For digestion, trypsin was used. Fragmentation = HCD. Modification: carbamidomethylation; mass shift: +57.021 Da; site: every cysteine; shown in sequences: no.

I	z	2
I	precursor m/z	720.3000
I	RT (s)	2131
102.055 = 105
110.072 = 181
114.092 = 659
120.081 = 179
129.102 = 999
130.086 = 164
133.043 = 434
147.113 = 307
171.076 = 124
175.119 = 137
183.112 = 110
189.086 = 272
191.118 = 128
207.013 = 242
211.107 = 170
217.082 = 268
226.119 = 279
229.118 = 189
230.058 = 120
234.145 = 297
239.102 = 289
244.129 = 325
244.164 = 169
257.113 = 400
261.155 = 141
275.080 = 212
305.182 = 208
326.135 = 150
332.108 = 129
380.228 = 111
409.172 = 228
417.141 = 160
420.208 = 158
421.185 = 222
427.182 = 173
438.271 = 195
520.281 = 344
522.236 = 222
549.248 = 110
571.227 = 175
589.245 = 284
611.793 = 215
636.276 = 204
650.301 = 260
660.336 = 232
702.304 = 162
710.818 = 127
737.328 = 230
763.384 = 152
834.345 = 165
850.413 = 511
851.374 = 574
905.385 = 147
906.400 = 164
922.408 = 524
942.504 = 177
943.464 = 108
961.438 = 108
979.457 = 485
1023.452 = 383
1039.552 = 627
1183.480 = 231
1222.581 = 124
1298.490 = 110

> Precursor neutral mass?
First m/z − 1.00728, then × 2: 1438.585 Da.

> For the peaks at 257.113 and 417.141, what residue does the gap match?
The peaks are 160.028 apart, matching cysteine (C) with carbamidomethylation with residue mass 160.031.

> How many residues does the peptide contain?
A total of 12 residues.

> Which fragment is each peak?
a1 114.092; y1-H2O 129.102; y1-NH3 130.086; C(cam) immonium 133.043; y1 147.113; a2 229.118; b2-H2O 239.102; y2-NH3 244.129; b2 257.113; y2 261.155; b3 417.141; y3 421.185; y4 522.236; y5 636.276; y6 737.328; y7-NH3 834.345; y7 851.374; y8-NH3 905.385; y8 922.408; y9 1023.452; y10 1183.480

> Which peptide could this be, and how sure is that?
- [+42.0106]-VDCTANTNTCNK, probability 99%
Likely interfering peptide: SEDKESLTEDASK, charge 2, m/z 719.83; its peaks: b2 217.082; y2 234.145; y3 305.182; b3 332.108; y4 420.208; y5 549.248; b5 589.245; y6 650.301; y7 763.384; y8 850.413; y9 979.457; y11 1222.581